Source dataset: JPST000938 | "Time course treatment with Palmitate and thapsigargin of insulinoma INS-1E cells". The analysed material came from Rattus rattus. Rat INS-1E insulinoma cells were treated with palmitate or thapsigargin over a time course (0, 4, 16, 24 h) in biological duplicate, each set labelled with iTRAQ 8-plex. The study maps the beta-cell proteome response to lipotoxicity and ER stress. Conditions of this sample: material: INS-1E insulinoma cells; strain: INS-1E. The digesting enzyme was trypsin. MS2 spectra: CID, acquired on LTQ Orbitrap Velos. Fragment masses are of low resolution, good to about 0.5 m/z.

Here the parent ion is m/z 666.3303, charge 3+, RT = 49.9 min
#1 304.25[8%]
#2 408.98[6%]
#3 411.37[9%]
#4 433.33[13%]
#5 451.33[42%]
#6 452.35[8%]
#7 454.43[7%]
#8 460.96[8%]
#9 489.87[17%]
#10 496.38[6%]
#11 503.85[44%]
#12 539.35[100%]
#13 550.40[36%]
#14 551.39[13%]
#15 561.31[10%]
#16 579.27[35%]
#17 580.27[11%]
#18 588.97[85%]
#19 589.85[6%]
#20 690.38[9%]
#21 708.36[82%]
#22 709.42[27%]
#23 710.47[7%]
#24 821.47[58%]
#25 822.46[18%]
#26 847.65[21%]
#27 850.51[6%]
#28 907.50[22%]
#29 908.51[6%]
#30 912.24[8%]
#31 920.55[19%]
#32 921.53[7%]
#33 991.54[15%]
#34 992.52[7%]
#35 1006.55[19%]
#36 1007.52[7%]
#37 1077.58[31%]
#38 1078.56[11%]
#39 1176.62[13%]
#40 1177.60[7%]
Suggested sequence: (+304.21)-QQEC(+57.02)GVAVLEQM(+15.99)ER (0.99)
Error: +1.5 ppm | Bond coverage: 12 of 13 | Protein match: Evolutionarily conserved signaling intermediate in Toll pathway, mitochondrial (Ecsit, Q5XIC2)
Fragment matches:
  539.35 b7++
  588.97 b8++
  708.36 y5
  821.47 y6
  503.85 b6++
  451.33 y3
  579.27 y4
  1077.58 b7
  709.42 y5 13C
  907.50 b5
  847.65 b12++
  920.55 y7
  1006.55 b6
  822.46 y6 13C
  991.54 y8
  433.33 b1
  1176.62 b8
  1078.56 b7 13C
  580.27 y4 13C
  561.31 b2 or y4-H2O
  690.38 b3
  411.37 y6++
  460.96 y7++
  912.24 b13++
  452.35 y3 13C
  304.25 y2
  992.52 y8 13C
  1007.52 b6 13C
  1177.60 b8 13C
  921.53 y7 13C
  454.43 b5++
  496.38 y8++
  908.51 b5 13C
  850.51 b4